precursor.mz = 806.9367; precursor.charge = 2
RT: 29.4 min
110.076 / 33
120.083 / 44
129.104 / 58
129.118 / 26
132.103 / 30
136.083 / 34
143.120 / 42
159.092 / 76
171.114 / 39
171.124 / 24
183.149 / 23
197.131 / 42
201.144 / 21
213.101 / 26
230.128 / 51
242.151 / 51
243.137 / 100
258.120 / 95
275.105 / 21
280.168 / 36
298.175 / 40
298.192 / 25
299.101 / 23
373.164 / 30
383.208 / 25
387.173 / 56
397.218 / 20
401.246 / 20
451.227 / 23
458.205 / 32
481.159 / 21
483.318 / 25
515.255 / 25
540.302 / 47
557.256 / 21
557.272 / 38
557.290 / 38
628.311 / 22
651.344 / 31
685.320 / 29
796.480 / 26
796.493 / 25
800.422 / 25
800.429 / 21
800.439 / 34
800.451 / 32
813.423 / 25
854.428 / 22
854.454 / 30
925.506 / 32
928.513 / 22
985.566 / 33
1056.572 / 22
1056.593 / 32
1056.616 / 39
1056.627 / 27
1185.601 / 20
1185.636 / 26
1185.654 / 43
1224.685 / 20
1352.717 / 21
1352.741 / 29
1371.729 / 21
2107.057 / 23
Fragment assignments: 132.103 y1 | 143.120 a2 | 159.092 imm W | 171.114 b2 | 242.151 b3 | 243.137 y2-H2O | 280.168 internal PLS-H2O | 298.175 internal PLS | 458.205 internal AWEA | 540.302 internal PLSIE | 557.272 b5 | 628.311 b6 | 685.320 b7 | 800.439 y7 | 813.423 b8 | 985.566 y9 | 1056.593 y10 | 1185.636 y11 | 1352.717 b13 | 1371.729 y12
Top hit: AVAWEAGKPLSIEEI
Assignment confidence: 99%
Molecular formula: C74H117N17O23 | Explained intensity: 37% | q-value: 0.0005 | Protein: Alcohol dehydrogenase class-3 (ADH5, P11766) | Protein positions: 11-25 | Organism: Homo sapiens

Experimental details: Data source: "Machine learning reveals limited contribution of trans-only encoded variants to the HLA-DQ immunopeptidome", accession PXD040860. Sample species: Homo sapiens. The sample: run type: fraction series; strain: IHW09090; material: HLA-homozygous B lymphoblastoid cells; medium: RPMI with 15% fetal bovine serum and sodium pyruvate; extract: HLA-DQ-bound peptides (SPVL3 antibody affinity eluate); fraction: RP-HPLC fraction 24. The workflow contained no protease digestion step. Mass spectrometer used: TripleTOF 5600.